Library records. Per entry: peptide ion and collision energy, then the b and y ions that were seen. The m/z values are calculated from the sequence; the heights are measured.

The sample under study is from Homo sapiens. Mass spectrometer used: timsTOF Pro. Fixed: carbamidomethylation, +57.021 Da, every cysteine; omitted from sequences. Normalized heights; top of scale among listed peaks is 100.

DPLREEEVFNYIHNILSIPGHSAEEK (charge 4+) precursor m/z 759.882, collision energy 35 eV
1) 476.235 / 45 y4
2) 558.272 / 84 b9^2
3) 563.267 / 41 y5
4) 697.867 / 53 y13^2
5) 700.326 / 94 y6
6) 757.348 / 33 y7
7) 821.897 / 79 b13^2
8) 854.400 / 36 y8
9) 968.468 / 59 b8
10) 1035.518 / 69 b17^2
11) 1092.060 / 100 b18^2
12) 1115.537 / 47 b9
13) 1167.600 / 29 y11

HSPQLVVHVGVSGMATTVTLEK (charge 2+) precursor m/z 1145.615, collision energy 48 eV
1) 589.356 / 83 y5
2) 761.430 / 100 b7
3) 997.558 / 58 b9
4) 1137.582 / 75 y11
5) 1293.672 / 55 y13
6) 1600.826 / 18 b16

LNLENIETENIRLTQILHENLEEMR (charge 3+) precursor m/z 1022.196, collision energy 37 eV
1) 584.304 / 82 b5
2) 813.419 / 79 y13^2
3) 1184.600 / 100 y19^2
4) 1194.630 / 74 b20^2
5) 1241.142 / 43 y20^2
6) 1298.163 / 81 y21^2
7) 1411.700 / 49 y11

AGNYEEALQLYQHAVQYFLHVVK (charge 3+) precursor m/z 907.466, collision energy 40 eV
1) 243.109 / 57 b3
2) 345.250 / 39 y3
3) 406.172 / 22 b4
4) 482.309 / 63 y4
5) 535.215 / 59 b5
6) 595.393 / 43 y5
7) 664.257 / 13 b6
8) 734.907 / 56 y12^2
9) 735.294 / 59 b7
10) 742.461 / 58 y6
11) 816.438 / 64 y13^2
12) 844.407 / 35 b15^2
13) 848.378 / 53 b8
14) 872.980 / 52 y14^2
15) 937.010 / 40 y15^2
16) 993.552 / 100 y16^2
17) 1029.070 / 56 y17^2
18) 1033.583 / 36 y8
19) 1093.591 / 66 y18^2
20) 1158.113 / 32 y19^2
21) 1203.688 / 28 y10
22) 1239.644 / 14 y20^2

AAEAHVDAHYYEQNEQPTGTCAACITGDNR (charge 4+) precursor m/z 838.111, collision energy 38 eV
1) 289.162 / 28 y2
2) 418.190 / 50 y7^2
3) 461.210 / 100 y4
4) 562.258 / 40 y5
5) 579.289 / 44 b6
6) 614.773 / 76 b11^2
7) 675.342 / 72 y6
8) 679.294 / 40 b12^2
9) 743.323 / 58 b13^2
10) 747.327 / 47 y14^2
11) 800.345 / 36 b14^2
12) 835.373 / 55 y7
13) 864.866 / 58 b15^2
14) 902.411 / 22 b9
15) 906.410 / 54 y8
16) 928.895 / 97 b16^2
17) 977.422 / 26 b17^2
18) 977.447 / 40 y9
19) 1027.946 / 32 b18^2
20) 1056.456 / 53 b19^2
21) 1065.475 / 34 b10
22) 1106.980 / 31 b20^2
23) 1137.478 / 9 y10
24) 1238.525 / 10 y11

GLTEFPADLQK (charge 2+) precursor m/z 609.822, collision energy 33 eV
1) 272.160 / 80 b3
2) 275.171 / 96 y2
3) 388.255 / 56 y3
4) 503.282 / 70 y4
5) 548.271 / 54 b5
6) 671.372 / 61 y6
7) 818.441 / 70 y7
8) 947.483 / 100 y8